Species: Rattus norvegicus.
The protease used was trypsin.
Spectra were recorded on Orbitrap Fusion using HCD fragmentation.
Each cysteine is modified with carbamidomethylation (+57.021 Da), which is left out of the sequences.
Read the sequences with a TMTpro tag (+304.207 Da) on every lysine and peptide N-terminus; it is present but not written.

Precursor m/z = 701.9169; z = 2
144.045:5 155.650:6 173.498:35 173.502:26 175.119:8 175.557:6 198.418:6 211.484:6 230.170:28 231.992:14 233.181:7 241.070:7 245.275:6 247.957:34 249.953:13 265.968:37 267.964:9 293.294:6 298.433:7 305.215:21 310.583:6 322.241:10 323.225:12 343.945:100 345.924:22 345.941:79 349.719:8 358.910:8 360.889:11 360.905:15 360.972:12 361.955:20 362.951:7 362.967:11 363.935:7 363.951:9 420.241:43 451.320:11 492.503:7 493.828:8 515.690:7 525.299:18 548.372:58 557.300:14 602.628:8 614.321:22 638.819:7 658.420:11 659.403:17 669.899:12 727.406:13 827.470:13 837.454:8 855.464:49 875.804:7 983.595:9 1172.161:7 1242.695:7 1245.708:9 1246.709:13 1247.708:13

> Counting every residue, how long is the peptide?
Number of residues: 7.

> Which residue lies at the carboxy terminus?
K, that is, lysine.

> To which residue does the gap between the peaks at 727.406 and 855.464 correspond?
The gap amounts to 128.058; the matching residue is glutamine (Q) at residue mass 128.059.

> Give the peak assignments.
[(305.215, "tag ion"), (420.241, "b1"), (451.320, "y1"), (548.372, "y2"), (557.300, "b2"), (614.321, "b3"), (658.420, "y3-H2O"), (659.403, "y3-NH3"), (727.406, "b4"), (827.470, "a5"), (837.454, "b5-H2O"), (855.464, "b5"), (983.595, "y6")]

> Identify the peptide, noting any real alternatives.
  DHGLQPK | firm

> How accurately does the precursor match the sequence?
We calculate m/z 701.9185, so the error is -2.3 ppm.

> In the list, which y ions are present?
y1, y2 and y6.

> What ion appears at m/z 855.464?
That peak, m/z 855.464, is b5: the first 5 residues (DHGLQ), charge 1+.